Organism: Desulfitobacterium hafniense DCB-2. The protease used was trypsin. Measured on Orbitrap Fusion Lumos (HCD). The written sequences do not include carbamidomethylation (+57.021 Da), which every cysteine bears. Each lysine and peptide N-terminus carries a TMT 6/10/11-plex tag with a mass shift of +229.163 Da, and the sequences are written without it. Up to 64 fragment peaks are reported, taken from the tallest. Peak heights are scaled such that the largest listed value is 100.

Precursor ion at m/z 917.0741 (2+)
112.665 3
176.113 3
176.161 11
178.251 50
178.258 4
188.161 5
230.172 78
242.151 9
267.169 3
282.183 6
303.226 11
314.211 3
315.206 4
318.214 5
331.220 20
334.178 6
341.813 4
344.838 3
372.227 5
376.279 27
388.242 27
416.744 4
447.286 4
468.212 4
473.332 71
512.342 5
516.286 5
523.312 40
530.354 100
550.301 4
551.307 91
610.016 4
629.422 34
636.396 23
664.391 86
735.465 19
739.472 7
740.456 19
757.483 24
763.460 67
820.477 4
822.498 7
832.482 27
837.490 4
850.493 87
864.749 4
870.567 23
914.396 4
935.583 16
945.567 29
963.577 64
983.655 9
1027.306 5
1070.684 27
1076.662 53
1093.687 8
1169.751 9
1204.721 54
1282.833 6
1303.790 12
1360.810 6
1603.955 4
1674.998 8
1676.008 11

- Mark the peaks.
  intact tag (230.172), int. IQ (242.151), a1 (303.226), int. SLI (314.211), b1 (331.220), int. GYL (334.178), y1 (376.279), b2 (388.242), y2 (473.332), y3-H2O (512.342), a3 (523.312), y3 (530.354), b3 (551.307), y4 (629.422), a4 (636.396), b4 (664.391), a5 (735.465), y5-NH3 (740.456), y5 (757.483), b5 (763.460), a6 (822.498), b6-H2O (832.482), b6 (850.493), y6 (870.567), a7 (935.583), b7-H2O (945.567), b7 (963.577), y7 (983.655), y8 (1070.684), b8 (1076.662), y9 (1169.751), b9 (1204.721), y10 (1282.833), b10 (1303.790), b11 (1360.810)

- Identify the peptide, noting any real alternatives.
  TGYLVSLIQVGPK [99%]